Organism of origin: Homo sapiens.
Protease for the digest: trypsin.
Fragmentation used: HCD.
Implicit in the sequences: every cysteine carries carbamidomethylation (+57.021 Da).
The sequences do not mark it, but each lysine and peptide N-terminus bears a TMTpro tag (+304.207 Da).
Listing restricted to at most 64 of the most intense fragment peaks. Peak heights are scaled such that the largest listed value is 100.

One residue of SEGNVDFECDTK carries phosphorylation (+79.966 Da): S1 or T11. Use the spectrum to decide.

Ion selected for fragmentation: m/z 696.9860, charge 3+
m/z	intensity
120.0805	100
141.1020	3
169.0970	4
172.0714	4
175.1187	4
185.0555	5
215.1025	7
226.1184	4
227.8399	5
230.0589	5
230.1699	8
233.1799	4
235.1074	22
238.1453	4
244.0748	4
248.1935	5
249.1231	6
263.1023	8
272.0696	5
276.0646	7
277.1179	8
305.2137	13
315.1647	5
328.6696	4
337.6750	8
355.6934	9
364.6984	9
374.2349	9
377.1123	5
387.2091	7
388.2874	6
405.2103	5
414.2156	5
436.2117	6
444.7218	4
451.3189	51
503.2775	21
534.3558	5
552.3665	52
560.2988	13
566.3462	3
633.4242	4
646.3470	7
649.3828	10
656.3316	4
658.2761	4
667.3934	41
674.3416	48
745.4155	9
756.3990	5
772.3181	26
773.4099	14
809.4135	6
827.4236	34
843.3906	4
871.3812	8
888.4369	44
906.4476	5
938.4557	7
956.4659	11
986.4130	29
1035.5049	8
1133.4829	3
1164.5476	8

The assignment to S1 agrees with y_2 at 552.3665, y_3 at 667.3934 and y_4 at 827.4236, while the assignment to T11 does not. The modified site is S1, giving S(+79.97)EGNVDFECDTK.

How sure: firm
Ion assignments:
120.0805  Imm-F
172.0714  internal GN
215.1025  internal VD
235.1074  internal DF-CO
249.1231  internal FE-CO
263.1023  internal DF
276.0646  internal CD
277.1179  internal FE
305.2137  intact tag
377.1123  internal CDT
405.2103  y_4-H2O(2+)
414.2156  y_4(2+)
451.3189  y_1
503.2775  b_2-H3PO4
534.3558  y_2-H2O
552.3665  y_2
560.2988  b_3-H3PO4
649.3828  y_3-H2O
658.2761  b_3
667.3934  y_3
674.3416  b_4-H3PO4
772.3181  b_4
773.4099  b_5-H3PO4
809.4135  y_4-H2O
827.4236  y_4
843.3906  a_5
871.3812  b_5
888.4369  b_6-H3PO4
938.4557  y_5-H2O
956.4659  y_5
986.4130  b_6
1035.5049  b_7-H3PO4
1133.4829  b_7
1164.5476  b_8-H3PO4